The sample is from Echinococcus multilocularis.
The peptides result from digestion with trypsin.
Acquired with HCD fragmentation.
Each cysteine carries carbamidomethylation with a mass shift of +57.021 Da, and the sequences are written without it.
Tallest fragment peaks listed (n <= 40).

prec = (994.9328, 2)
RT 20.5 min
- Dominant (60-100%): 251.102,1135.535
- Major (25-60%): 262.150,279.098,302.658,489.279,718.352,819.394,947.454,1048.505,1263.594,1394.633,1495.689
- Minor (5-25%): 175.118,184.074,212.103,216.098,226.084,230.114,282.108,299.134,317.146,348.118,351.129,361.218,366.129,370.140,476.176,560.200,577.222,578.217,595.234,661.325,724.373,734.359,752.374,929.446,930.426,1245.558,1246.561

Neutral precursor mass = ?
1987.851 Da, which is the difference m/z − 1.00728 multiplied by 2.

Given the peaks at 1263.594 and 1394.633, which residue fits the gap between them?
The gap is 131.039, which matches methionine (M), residue mass 131.040.

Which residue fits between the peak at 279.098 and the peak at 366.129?
A gap of 87.031 fits serine (S), residue mass 87.032.

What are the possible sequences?
DYSQTMQSTQTGGDQVSR
Match confidence: 99%

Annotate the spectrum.
175.12 [y1], 262.15 [y2], 361.22 [y3], 489.28 [y4], 661.33 [y6], 718.35 [y7], 819.39 [y8], 947.45 [y9], 1048.51 [y10], 1135.54 [y11], 1263.59 [y12], 1394.63 [y13], 1495.69 [y14], 279.10 [b2], 366.13 [b3], 595.23 [b5], 929.45 [y9-18], 930.43 [y9-17], 1246.56 [y12-17], 348.12 [b3-18], 476.18 [b4-18], 577.22 [b5-18], 578.22 [b5-17], 251.10 [a2], 212.10 [internal QT-18], 216.10 [internal SQ], 230.11 [internal QT], 299.13 [internal SQT-18], 317.15 [internal SQT]

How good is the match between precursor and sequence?
The calculated m/z equals 994.9344; accordingly, the error equals -1.6 ppm.

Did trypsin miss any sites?
No site was missed.

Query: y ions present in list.
y1, y2, y3, y4, y6, y7, y8, y9, y10, y11, y12, y13 and y14.

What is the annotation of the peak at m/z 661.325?
The ion y6 gives the peak at m/z 661.325; it corresponds to the last 6 residues (GDQVSR), charge 1+.